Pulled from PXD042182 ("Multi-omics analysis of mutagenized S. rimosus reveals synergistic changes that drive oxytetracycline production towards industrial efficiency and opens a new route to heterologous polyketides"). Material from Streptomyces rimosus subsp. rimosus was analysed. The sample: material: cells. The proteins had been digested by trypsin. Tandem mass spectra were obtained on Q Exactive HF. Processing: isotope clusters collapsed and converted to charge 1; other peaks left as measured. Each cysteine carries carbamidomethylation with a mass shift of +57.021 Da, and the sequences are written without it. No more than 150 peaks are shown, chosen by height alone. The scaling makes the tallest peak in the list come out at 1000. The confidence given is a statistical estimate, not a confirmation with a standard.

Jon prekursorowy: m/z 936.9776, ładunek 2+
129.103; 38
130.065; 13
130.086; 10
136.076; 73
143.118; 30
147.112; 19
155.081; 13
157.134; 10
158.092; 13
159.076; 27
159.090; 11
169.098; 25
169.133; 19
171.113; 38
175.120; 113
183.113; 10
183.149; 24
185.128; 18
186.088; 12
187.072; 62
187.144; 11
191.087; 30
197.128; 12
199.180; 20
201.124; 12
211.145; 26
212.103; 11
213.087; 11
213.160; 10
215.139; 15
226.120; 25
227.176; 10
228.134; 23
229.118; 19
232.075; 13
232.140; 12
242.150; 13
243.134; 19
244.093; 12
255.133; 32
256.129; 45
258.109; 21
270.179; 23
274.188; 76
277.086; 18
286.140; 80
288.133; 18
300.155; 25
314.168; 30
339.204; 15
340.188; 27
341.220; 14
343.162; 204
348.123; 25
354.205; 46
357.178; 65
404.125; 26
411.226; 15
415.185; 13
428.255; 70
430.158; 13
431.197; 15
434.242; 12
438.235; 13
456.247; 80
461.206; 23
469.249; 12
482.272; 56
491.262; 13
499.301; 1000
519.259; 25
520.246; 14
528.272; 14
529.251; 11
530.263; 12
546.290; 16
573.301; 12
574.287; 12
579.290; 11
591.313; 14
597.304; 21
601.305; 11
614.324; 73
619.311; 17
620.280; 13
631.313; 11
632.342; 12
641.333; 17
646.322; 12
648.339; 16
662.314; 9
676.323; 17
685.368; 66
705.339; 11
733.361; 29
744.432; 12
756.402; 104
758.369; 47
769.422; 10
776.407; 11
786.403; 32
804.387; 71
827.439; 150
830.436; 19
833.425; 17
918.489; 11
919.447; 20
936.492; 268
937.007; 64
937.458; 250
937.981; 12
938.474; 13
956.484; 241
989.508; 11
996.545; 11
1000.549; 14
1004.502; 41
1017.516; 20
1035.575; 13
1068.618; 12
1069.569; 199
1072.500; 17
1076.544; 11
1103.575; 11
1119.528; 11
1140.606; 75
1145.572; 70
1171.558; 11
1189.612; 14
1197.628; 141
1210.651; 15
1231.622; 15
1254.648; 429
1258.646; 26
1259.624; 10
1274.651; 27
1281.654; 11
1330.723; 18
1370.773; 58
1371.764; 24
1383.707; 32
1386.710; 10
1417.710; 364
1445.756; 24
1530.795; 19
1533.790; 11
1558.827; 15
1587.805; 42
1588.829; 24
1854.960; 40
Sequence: DAVGLYGGAIEAAADPQVR (very strong)
Modified residues: none
Elemental formula: C81H129N23O28
Calculated monoisotopic mass: 1871.9377 Da
From protein: 27 kDa antigen Cfp30B (SRIMR7_36310, A0ABY3ZE21)
Species: Streptomyces rimosus
Peak identities: {"175.12": "y1", "274.19": "y2", "499.30": "y4", "614.32": "y5", "685.37": "y6", "756.40": "y7", "827.44": "y8", "956.48": "y9", "1069.57": "y10", "1140.61": "y11", "1197.63": "y12", "1254.65": "y13", "1417.71": "y14", "1530.80": "y15", "1587.81": "y16", "187.07": "b2", "286.14": "b3", "343.16": "b4", "456.25": "b5", "619.31": "b6", "733.36": "b8", "804.39": "b9", "1259.62": "b14", "158.09": "y1-NH3", "482.27": "y4-NH3", "597.30": "y5-NH3", "438.24": "b5-H2O", "601.31": "b6-H2O", "159.08": "a2", "428.26": "a5", "591.31": "a6", "143.12": "internal AV-CO", "157.13": "internal AI-CO", "171.11": "internal AV", "185.13": "internal AI", "186.09": "internal GGA", "213.09": "internal DP", "215.14": "internal IE-CO", "226.12": "internal PQ", "228.13": "internal QV", "242.15": "internal GAI", "243.13": "internal IE", "258.11": "internal AAD", "341.22": "internal AVGL", "136.08": "imm. Y"}